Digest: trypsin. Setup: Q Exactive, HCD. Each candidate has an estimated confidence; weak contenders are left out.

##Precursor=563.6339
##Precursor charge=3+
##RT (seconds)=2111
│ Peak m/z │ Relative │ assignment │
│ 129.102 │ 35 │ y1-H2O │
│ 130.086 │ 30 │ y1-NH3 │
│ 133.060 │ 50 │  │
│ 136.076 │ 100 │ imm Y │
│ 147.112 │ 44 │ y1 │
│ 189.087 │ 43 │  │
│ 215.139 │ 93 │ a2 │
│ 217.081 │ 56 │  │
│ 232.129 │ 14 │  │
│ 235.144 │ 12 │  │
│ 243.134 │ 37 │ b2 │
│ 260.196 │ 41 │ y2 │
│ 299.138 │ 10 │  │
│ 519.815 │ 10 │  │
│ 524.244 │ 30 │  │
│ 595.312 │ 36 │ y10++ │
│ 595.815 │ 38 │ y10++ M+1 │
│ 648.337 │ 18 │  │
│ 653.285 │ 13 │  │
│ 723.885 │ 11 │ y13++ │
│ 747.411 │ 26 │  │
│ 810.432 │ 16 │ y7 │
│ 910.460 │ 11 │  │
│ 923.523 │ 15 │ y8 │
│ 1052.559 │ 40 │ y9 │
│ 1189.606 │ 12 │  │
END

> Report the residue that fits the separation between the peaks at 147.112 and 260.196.
It works out to 113.084, which fits leucine or isoleucine (L/I) (residue mass 113.084).

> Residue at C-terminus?
Lysine, written K.

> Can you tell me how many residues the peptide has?
Length: 15 residues.

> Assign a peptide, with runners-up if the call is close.
IEASVHEISNSYVLK
ID confidence: 0.99